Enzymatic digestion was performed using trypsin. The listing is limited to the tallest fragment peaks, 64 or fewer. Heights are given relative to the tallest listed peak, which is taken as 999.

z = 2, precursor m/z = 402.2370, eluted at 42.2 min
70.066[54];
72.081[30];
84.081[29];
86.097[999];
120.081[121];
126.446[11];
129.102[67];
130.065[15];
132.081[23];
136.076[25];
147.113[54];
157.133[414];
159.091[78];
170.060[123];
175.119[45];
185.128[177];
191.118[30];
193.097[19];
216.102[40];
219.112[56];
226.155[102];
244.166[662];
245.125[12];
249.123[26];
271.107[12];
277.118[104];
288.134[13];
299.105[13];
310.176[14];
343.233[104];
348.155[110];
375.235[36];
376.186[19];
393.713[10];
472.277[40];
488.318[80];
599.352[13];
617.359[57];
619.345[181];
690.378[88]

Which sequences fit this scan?
* LAFEVPK (0.99)

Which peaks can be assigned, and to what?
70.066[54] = immonium P;
72.081[30] = immonium V;
84.081[29] = immonium K-NH3;
86.097[999] = immonium L/I;
120.081[121] = immonium F;
126.446[11] = ?;
129.102[67] = y1-H2O;
130.065[15] = ?;
132.081[23] = ?;
136.076[25] = ?;
147.113[54] = y1;
157.133[414] = a2;
159.091[78] = ?;
170.060[123] = ?;
175.119[45] = ?;
185.128[177] = b2;
191.118[30] = int. AF-CO;
193.097[19] = ?;
216.102[40] = ?;
219.112[56] = int. AF;
226.155[102] = y2-H2O;
244.166[662] = y2;
245.125[12] = ?;
249.123[26] = int. FE-CO;
271.107[12] = ?;
277.118[104] = int. FE;
288.134[13] = ?;
299.105[13] = ?;
310.176[14] = y5 2+;
343.233[104] = y3;
348.155[110] = int. AFE;
375.235[36] = ?;
376.186[19] = int. FEV;
393.713[10] = ?;
472.277[40] = y4;
488.318[80] = ?;
599.352[13] = ?;
617.359[57] = ?;
619.345[181] = y5;
690.378[88] = y6

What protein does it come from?
Amine oxidase (SMACR_00731, A0A8S9A3S4), residues 668 to 674.